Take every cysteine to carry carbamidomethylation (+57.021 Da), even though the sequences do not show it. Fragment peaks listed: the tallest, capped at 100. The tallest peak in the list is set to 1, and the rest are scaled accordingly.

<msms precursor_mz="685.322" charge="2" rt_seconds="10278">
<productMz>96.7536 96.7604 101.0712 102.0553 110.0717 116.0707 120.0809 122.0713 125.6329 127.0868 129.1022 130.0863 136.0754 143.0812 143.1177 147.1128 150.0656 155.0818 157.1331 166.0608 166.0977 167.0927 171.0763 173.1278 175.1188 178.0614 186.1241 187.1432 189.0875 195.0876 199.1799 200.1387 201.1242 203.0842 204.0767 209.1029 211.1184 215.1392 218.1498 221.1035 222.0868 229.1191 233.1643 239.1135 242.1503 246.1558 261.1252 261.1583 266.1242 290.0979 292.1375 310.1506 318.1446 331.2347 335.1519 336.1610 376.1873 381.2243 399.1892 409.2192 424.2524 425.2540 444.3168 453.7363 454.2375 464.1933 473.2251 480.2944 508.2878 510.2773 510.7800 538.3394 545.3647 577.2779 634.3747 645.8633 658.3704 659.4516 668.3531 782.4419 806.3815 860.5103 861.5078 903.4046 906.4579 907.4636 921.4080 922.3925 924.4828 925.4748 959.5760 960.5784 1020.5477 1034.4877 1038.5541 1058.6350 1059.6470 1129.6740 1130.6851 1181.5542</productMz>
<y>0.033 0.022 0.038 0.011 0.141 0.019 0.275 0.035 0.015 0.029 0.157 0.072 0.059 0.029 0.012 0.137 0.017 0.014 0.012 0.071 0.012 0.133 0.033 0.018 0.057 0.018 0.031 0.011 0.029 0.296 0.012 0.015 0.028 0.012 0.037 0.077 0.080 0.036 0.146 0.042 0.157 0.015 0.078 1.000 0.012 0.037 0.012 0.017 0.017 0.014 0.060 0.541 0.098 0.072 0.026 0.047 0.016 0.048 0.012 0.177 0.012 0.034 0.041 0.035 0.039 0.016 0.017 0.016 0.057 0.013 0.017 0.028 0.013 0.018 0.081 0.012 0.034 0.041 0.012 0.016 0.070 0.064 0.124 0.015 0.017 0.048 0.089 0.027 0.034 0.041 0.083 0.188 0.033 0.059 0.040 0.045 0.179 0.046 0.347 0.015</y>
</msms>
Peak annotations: y1 = 175.1188, y2 = 335.1519, y3 = 464.1933, y4 = 577.2779, y6 = 806.3815, y7 = 921.4080, y8 = 1034.4877, y9 = 1181.5542, b2 = 189.0875, b3 = 336.1610, b8 = 906.4579, y7-H2O = 903.4046, b2-H2O = 171.0763, b3-H2O = 318.1446, Imm-Q = 101.0712, Imm-E = 102.0553, Imm-F = 120.0809
Best match: STFLDTQLECR
Certainty: 0.90
Molecular formula: C57H92N16O21S
Calculated mass: 1368.6344 Da
Intensity explained: 13%
Bond coverage: 8 of 10
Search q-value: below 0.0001
Likely co-fragmented peptide: THAVVSDLTLLAK (2+, m/z 684.40): y1 = 147.1128, y2 = 218.1498, b2 = 239.1135, b3 = 310.1506, y3 = 331.2347, b4 = 409.2192, y4 = 444.3168, b5 = 508.2878, y5 = 545.3647, y8 = 860.5103, b9 = 924.4828, y9 = 959.5760

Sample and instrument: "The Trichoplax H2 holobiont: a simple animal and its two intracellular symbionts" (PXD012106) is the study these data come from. Origin (species): Trichoplax sp. H2. Conditions of this sample: material: whole animals. Enzyme used for proteolysis: trypsin. Data were collected with HCD fragmentation on Q Exactive.